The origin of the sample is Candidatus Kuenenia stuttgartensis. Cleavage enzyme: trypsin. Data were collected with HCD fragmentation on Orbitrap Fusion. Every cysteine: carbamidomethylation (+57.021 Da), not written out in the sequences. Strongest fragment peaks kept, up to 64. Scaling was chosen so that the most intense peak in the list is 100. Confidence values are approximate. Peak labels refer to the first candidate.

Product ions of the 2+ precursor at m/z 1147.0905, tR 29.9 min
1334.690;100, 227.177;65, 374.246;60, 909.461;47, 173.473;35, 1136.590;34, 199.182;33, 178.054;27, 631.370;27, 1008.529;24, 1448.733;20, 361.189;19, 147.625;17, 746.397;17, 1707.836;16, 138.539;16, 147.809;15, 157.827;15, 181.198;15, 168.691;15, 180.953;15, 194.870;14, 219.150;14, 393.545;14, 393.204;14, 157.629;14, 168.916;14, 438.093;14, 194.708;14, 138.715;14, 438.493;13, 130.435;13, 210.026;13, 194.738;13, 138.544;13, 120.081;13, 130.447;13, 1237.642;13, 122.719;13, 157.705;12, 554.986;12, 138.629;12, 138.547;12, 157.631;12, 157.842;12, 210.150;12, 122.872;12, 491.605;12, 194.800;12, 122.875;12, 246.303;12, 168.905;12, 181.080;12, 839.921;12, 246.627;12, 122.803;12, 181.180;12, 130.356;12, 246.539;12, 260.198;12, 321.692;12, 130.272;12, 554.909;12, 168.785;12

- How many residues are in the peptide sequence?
  Number of residues: 21.

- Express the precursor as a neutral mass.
  2292.166 Da, from (m/z − 1.00728) × 2.

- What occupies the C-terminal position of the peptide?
  Lysine [K].

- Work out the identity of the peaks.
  {"F immonium": 120.081, "a2": 199.182, "b2": 227.177, "y2": 260.198, "int. FVN": 361.189, "b3": 374.246, "y5": 631.370, "y6": 746.397, "y7": 909.461, "y8": 1008.529, "y10": 1136.590, "y11": 1237.642, "y12": 1334.690, "y13": 1448.733}

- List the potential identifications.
  IIFVNSGNNPTGAVYDEELLK (confidence 99%)

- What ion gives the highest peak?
  At m/z 1334.690: y12, corresponding to the last 12 residues (PTGAVYDEELLK), charge 1+.

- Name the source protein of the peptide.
  Putative aspartate transaminase (KsCSTR_47660, A0A6G7GXV2, Kuenenia stuttgartiensis), residues 172 to 192.

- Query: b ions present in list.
  b2 and b3.

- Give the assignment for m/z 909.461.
  The ion at m/z 909.461 is y7, corresponding to the last 7 residues (YDEELLK), charge 1+.